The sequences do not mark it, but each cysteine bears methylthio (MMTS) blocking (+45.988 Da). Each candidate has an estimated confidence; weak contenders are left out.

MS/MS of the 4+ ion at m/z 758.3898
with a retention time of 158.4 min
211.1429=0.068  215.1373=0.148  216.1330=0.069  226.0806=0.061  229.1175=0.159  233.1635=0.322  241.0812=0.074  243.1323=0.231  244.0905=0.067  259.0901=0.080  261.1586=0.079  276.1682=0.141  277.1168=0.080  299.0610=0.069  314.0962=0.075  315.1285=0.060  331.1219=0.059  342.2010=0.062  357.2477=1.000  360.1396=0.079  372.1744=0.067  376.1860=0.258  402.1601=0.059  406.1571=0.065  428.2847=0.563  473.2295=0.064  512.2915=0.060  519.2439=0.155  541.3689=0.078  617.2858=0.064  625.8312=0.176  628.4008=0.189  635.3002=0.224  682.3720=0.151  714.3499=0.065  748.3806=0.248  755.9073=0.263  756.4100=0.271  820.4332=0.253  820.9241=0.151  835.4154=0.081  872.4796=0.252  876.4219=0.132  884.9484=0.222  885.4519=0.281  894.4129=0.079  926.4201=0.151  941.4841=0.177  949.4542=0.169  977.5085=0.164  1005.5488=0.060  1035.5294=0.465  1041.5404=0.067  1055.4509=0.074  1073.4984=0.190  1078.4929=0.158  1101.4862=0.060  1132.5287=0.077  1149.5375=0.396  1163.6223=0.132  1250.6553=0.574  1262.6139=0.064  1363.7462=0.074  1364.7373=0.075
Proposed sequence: FKTEEISNEALEEFISKYDESIAPLK, 90%
PTMs: none; Molecular formula: C137H212N30O47; Precursor mass error: +5.9 ppm; Matched intensity: 78%; Backbone bonds with an ion: 18 of 25; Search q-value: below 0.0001; Species: Saccharomyces cerevisiae; Stretches of unproven order: F1-K2, T3-E5, Y18-E20, P24-K26
Ions assigned: int. PL 211.1429 | int. EI-CO 215.1373 | int. SK 216.1330 | int. NE-H2O 226.0806 | int. FI-CO 233.1635 | int. EE-H2O 241.0812 | int. EI 243.1323 | int. NE 244.0905 | int. EE 259.0901 | int. FI 261.1586 | b2 276.1682 | int. EF 277.1168 | int. NEA 315.1285 | int. SNE 331.1219 | y3 357.2477 | int. TEE 360.1396 | int. EEI 372.1744 | int. SNEA 402.1601 | int. EEF 406.1571 | y4 428.2847 | int. LEEF 519.2439 | y5 541.3689 | b5-H2O 617.2858 | y11++ 625.8312 | y6 628.4008 | b5 635.3002 | y12++ 682.3720 | b6 748.3806 | y13++ 755.9073 | y13++ M+1 756.4100 | y14++ 820.4332 | b7 835.4154 | y15++ 884.9484 | y15++ M+1 885.4519 | y16++ 941.4841 | b8 949.4542 | y9 1035.5294 | y18++ 1041.5404 | b9 1078.4929 | b10 1149.5375 | y10 1163.6223 | y11 1250.6553 | b11 1262.6139 | y12 1363.7462

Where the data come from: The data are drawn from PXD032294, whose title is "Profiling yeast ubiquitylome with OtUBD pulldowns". The sample is from Saccharomyces cerevisiae. The study tests an affinity resin built from a high-affinity ubiquitin-binding domain (OtUBD) for enriching ubiquitylated proteins from budding yeast lysates. One experiment compares OtUBD resin with a control resin under native and denaturing lysis. A second compares OtUBD-enriched ubiquitylomes of wild-type yeast with E3 ligase deletion strains (bre1Δ, pib1Δ) by label-free quantitation. Recorded for this sample: material: whole cell lysate, affinity pulldown eluate; medium: YPD; time: mid-exponential phase. The proteins had been digested by trypsin. The peptides were measured on Q Exactive.